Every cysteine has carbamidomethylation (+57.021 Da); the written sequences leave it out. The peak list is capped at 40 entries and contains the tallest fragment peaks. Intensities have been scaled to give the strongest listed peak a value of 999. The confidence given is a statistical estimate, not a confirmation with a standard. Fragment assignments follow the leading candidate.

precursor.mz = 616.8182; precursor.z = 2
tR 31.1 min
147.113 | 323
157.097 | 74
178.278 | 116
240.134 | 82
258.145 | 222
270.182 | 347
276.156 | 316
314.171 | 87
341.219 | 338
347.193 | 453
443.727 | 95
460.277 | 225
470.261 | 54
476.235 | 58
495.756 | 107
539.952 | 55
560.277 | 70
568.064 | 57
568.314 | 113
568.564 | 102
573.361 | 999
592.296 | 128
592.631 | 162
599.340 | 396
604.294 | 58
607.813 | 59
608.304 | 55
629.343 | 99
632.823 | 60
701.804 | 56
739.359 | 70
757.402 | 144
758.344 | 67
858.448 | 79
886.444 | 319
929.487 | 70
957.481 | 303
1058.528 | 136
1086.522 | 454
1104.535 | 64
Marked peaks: y1+ (147.113); y2-H2O+ (258.145); y2+ (276.156); y3+ (347.193); b7++ (443.727); y4+ (476.235); y8++ (495.756); y9++ (560.277); y5+ (604.294); p-H2O++ (607.813); p-NH3++ (608.304); b5+ (629.343); b6+ (757.402); a7+ (858.448); b7+ (886.444); a8+ (929.487); b8+ (957.481); a9+ (1058.528); b9+ (1086.522)
Match: IERMVQEAEK 0.99
Monoisotopic mass: 1231.6231 Da
Matched intensity: 48%
Peptide ends: one end was not made by the enzyme

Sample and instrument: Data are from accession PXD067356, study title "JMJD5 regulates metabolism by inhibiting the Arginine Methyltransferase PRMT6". The study's record names Homo sapiens and Mus musculus. enzyme=trypsin. The instrument in this experiment was Orbitrap Fusion Lumos; ions were fragmented by HCD.